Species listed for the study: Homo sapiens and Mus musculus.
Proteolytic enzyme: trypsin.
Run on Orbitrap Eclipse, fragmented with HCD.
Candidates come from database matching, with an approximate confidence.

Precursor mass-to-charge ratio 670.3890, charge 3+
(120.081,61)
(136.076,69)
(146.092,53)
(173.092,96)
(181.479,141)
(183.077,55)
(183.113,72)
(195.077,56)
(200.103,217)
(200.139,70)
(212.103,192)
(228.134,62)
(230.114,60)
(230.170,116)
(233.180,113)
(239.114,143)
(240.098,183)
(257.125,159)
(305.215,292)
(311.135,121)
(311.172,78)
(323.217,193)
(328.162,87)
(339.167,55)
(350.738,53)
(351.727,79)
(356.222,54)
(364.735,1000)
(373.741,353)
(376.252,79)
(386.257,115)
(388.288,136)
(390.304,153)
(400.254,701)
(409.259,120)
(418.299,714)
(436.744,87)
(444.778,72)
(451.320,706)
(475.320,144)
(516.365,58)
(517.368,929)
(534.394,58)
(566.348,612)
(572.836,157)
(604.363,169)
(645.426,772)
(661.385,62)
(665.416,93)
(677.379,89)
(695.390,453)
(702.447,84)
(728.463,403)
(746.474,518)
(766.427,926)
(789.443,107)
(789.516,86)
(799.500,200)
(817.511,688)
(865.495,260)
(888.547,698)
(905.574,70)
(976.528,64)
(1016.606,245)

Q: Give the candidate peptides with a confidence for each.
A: (tmtpro)-LVQTAAQQVAEDK(tmtpro) [secure, 99%]

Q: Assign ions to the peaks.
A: 451.320 is y1, 566.348 is y2, 695.390 is y3, 766.427 is y4, 865.495 is y5, 418.299 is b1, 517.368 is b2, 645.426 is b3, 746.474 is b4, 817.511 is b5, 888.547 is b6, 1016.606 is b7, 677.379 is y3-H2O, 976.528 is y6-NH3, 728.463 is b4-H2O, 799.500 is b5-H2O, 390.304 is a1, 789.516 is a5, 173.092 is internal TA, 200.103 is internal AQ, 200.139 is internal VQ-CO, 212.103 is internal QT-H2O, 228.134 is internal VQ, 230.114 is internal QT, 257.125 is internal QQ, 328.162 is internal AQQ, 305.215 is tag ion

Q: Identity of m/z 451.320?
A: Ion y1 is the peak at m/z 451.320: the last residue (K), charge 1+.

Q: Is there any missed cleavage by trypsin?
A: Zero.